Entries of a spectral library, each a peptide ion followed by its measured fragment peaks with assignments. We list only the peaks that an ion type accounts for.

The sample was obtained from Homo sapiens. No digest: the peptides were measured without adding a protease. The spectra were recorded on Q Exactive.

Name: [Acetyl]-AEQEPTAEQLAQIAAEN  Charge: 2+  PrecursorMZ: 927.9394
101.069	37	immonium Q
102.055	61	immonium E
114.055	41	b1
133.061	45	y1
243.097	58	b2
262.102	31	y2
333.140	24	y3
371.156	54	b3
387.150	37	y4-NH3
404.178	30	y4
500.197	100	b4
751.321	20	b7-H2O
1139.524	32	b10
1140.556	23	y11-NH3
Certainty: 0.99

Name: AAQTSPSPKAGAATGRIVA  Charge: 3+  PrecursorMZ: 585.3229
101.069	25	immonium Q
115.087	18	a2
129.066	3	internal AG
143.081	20	b2
157.097	4	internal SP-CO
167.081	4	internal SP-H2O
185.092	9	internal SP
212.102	3	internal QT-H2O
226.154	17	internal PK
230.113	5	internal QT
271.140	8	b3
372.186	3	b4
425.249	3	internal PKAGA
441.210	8	b5-H2O
515.330	4	y5
616.378	11	y6
682.887	3	y15-H2O^2
687.416	14	y7
733.404	4	y16-H2O^2
797.436	5	y17-H2O^2
806.441	9	y17^2
815.471	27	y9
841.955	3	y18^2
886.508	20	y10
1014.602	10	y11
1111.649	65	y12
1198.675	12	y13
1277.729	18	y14-H2O
1295.744	100	y14
1382.774	71	y15
1483.817	95	y16
1593.865	30	y17-H2O
Certainty: 0.99

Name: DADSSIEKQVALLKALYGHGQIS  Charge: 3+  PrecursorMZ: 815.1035
101.072	2	immonium Q
102.055	2	immonium E
110.072	6	immonium H
136.076	6	immonium Y
159.077	5	a2
186.087	3	internal GQ
187.071	5	b2
201.123	2	y2-H2O
219.133	2	y2
242.150	1	internal QI
242.186	2	internal LK
299.171	1	internal QVA
302.098	4	b3
389.130	1	b4
458.150	2	b5-H2O
541.268	2	y5
571.234	1	b6-H2O
598.292	3	y6
761.357	4	y7
874.443	4	y8
928.020	2	y17^2
945.477	8	y9
974.443	3	b9
1020.545	2	b19^2
1071.588	2	y20^2
1073.564	5	y10
1144.547	9	b11
1186.664	2	y11
1239.627	1	b12-H2O
1257.624	8	b12
1370.719	7	b13
1569.853	8	b15
1682.925	3	b16
1726.014	2	y16
2040.078	3	b19
2097.107	14	b20
2142.189	3	y20
2197.159	14	a21
2207.145	7	b21-H2O
2225.155	53	b21
2257.205	3	y21
2310.241	15	y22-H2O
2338.246	19	b22
2443.274	100	parent
Certainty: 0.90

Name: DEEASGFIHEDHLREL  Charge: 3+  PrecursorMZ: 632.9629
102.055	18	immonium E
110.071	38	immonium H
120.081	30	immonium F
173.092	4	internal EA-CO
201.087	4	internal EA
217.081	66	a2
245.076	56	b2
292.129	5	internal SGF
356.109	4	b3-H2O
374.118	16	b3
417.246	6	y3
530.332	5	y4
667.387	22	y5
782.421	14	y6
882.416	4	y15-H2O^2
911.453	19	y7
1030.494	4	y8-H2O
1048.515	65	y8
1161.598	24	y9
1308.665	12	y10
1365.688	51	y11
1434.702	10	y12-H2O
1452.716	91	y12
1505.740	17	y13-H2O
1523.755	100	y13
1634.785	62	y14-H2O
1652.798	94	y14
Certainty: 0.99

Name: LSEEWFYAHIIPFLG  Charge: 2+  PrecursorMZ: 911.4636
102.055	16	immonium E
110.071	29	immonium H
120.081	73	immonium F
136.075	37	immonium Y
159.091	17	immonium W
173.128	9	a2
183.112	10	b2-H2O
189.122	13	y2
201.122	16	b2
217.133	45	internal PF-CO
245.128	78	internal PF
259.091	6	internal EE
261.158	6	internal FL
312.154	10	b3-H2O
336.190	6	y3
346.122	6	internal SEE
358.211	28	internal IPF
364.232	6	internal HII
433.243	69	y4
485.248	6	internal YAHI
582.259	10	b9^2
645.289	6	b5
1163.507	43	b9
1276.599	66	b10
1389.676	100	b11
1633.780	8	b13
Certainty: 0.99